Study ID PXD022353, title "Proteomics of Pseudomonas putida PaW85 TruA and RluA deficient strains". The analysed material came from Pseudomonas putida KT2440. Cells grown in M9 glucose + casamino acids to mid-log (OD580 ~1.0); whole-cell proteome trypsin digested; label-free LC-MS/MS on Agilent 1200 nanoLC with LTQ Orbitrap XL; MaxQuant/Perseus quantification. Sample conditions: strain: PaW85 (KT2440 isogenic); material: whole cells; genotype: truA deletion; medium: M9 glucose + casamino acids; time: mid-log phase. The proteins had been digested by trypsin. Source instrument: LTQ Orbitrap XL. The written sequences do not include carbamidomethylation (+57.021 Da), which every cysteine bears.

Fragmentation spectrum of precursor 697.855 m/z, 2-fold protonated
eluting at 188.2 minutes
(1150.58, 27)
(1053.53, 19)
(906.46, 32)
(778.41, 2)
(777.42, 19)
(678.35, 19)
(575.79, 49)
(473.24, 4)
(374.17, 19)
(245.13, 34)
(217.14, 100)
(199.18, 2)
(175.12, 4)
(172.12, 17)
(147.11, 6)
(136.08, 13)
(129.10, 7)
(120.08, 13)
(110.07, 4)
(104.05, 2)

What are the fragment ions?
[(147.11, "y1 +K"), (678.35, "y6"), (777.42, "y7 +V"), (906.46, "y8 +E"), (1053.53, "y9 +F"), (1150.58, "y10 +P"), (575.79, "y10 2+"), (245.13, "b2 +MI"), (129.10, "y1-H2O"), (217.14, "a2"), (374.17, "int PFE"), (473.24, "int PFEV"), (104.05, "M immonium"), (120.08, "F immonium")]

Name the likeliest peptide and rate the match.
MIPFEVGMTLEK
Est. probability: 99%

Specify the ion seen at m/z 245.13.
The ion b2 accounts for m/z 245.13: the first 2 residues (MI), charge 1+.

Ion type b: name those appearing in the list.
b2.